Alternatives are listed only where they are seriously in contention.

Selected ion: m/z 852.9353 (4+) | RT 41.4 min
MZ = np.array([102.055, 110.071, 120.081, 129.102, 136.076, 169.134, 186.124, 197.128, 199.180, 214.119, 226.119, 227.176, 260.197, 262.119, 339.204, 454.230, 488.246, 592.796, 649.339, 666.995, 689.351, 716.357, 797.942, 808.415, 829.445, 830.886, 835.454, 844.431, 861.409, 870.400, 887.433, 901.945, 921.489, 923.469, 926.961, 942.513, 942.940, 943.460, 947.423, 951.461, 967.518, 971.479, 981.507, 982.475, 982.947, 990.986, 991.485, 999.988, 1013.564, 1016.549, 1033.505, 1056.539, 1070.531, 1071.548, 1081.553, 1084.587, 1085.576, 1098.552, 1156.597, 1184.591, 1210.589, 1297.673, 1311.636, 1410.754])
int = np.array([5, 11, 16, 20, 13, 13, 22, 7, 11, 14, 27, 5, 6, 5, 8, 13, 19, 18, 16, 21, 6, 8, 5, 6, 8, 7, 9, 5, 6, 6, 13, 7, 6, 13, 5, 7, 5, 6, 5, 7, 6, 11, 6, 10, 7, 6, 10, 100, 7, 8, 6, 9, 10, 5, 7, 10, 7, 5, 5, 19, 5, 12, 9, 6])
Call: NVYPHQIAFNLLPQIDSFTENGYTKEELK
Estimated confidence: very strong, 99%
Modifications: none; Calculated monoisotopic mass: 3407.7038 Da; Precursor error: +2.4 ppm; Protein: Aspartate-semialdehyde dehydrogenase (asd, B2URK5); Position in protein: 187-215; Observed mass: 3407.712 Da; Order not shown by the fragments: N1-V2, Y3-A8, D16-F18, G22-E27, L28-K29
What each peak is: y(2) = 260.197, y(8) = 967.518, y(9) = 1081.553, y(10) = 1210.589, y(11) = 1311.636, y(14)²⁺ = 830.886, y(15)²⁺ = 887.433, y(16)²⁺ = 951.461, y(17)²⁺ = 999.988, y(17)³⁺ = 666.995, y(18)²⁺ = 1056.539, b(2) = 214.119, b(8) = 923.469, b(9) = 1070.531, b(10) = 1184.591, b(10)²⁺ = 592.796, b(11) = 1297.673, b(11)²⁺ = 649.339, b(12) = 1410.754, y(1)-H2O = 129.102, y(16)-NH3²⁺ = 942.940, y(17)-H2O²⁺ = 990.986, y(17)-NH3²⁺ = 991.485, a(2) = 186.124, a(10) = 1156.597, internal LL-CO = 199.180, internal PQ = 226.119, internal LL = 227.176, internal FN = 262.119, internal LPQ = 339.204, internal PQID = 454.230, E immonium = 102.055, H immonium = 110.071, F immonium = 120.081, Y immonium = 136.076

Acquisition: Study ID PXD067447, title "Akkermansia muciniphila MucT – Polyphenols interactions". Biological source: Akkermansia muciniphila ATCC BAA-835. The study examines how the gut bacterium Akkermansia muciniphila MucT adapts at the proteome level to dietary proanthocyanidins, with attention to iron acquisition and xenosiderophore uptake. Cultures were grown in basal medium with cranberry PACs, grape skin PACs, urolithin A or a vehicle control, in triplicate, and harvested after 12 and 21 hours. Experimental condition: strain: MucT (ATCC BAA-835); material: cells; medium: basal medium; treatment: vehicle control; time: 21 h. The protease used was trypsin. Measured on Orbitrap Exploris 480 (HCD).